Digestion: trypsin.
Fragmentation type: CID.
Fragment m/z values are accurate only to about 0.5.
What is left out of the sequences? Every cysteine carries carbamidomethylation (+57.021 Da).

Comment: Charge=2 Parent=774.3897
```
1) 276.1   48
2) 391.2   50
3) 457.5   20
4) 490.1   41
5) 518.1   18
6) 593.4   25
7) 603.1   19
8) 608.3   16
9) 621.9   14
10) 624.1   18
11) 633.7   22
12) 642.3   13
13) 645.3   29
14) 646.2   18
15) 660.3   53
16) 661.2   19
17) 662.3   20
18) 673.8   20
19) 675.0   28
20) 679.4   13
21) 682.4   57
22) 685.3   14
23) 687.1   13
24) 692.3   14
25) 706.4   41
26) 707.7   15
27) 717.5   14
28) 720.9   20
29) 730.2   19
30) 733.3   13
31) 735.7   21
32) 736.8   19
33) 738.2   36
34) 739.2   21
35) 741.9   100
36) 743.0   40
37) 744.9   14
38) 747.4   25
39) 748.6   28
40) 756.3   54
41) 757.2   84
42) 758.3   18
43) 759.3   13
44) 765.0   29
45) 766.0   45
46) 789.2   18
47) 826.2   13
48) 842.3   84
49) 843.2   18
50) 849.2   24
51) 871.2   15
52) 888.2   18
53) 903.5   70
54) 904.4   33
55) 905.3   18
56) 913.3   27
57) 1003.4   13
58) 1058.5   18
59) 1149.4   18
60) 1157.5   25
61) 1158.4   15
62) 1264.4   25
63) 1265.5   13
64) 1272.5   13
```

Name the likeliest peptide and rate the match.
1. IAVDM[Oxidation]VNEGIVDTR | 99%

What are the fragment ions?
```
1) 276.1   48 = y2
2) 391.2   50 = y3
3) 457.5   20 = unknown
4) 490.1   41 = y4
5) 518.1   18 = a5
6) 593.4   25 = unknown
7) 603.1   19 = unknown
8) 608.3   16 = unknown
9) 621.9   14 = unknown
10) 624.1   18 = unknown
11) 633.7   22 = unknown
12) 642.3   13 = y6-H2O
13) 645.3   29 = b6
14) 646.2   18 = unknown
15) 660.3   53 = y6
16) 661.2   19 = y6 M+1
17) 662.3   20 = unknown
18) 673.8   20 = unknown
19) 675.0   28 = unknown
20) 679.4   13 = unknown
21) 682.4   57 = y12²⁺
22) 685.3   14 = unknown
23) 687.1   13 = unknown
24) 692.3   14 = unknown
25) 706.4   41 = unknown
26) 707.7   15 = unknown
27) 717.5   14 = unknown
28) 720.9   20 = unknown
29) 730.2   19 = unknown
30) 733.3   13 = unknown
31) 735.7   21 = unknown
32) 736.8   19 = unknown
33) 738.2   36 = unknown
34) 739.2   21 = unknown
35) 741.9   100 = unknown
36) 743.0   40 = unknown
37) 744.9   14 = unknown
38) 747.4   25 = unknown
39) 748.6   28 = unknown
40) 756.3   54 = unknown
41) 757.2   84 = unknown
42) 758.3   18 = unknown
43) 759.3   13 = unknown
44) 765.0   29 = unknown
45) 766.0   45 = unknown
46) 789.2   18 = y7
47) 826.2   13 = unknown
48) 842.3   84 = unknown
49) 843.2   18 = unknown
50) 849.2   24 = unknown
51) 871.2   15 = b8-NH3
52) 888.2   18 = unknown
53) 903.5   70 = y8
54) 904.4   33 = y8 M+1
55) 905.3   18 = unknown
56) 913.3   27 = unknown
57) 1003.4   13 = unknown
58) 1058.5   18 = b10
59) 1149.4   18 = y10
60) 1157.5   25 = b11
61) 1158.4   15 = b11 M+1
62) 1264.4   25 = y11
63) 1265.5   13 = y11 M+1
64) 1272.5   13 = b12
```

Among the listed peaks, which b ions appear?
b6, b10, b11 and b12.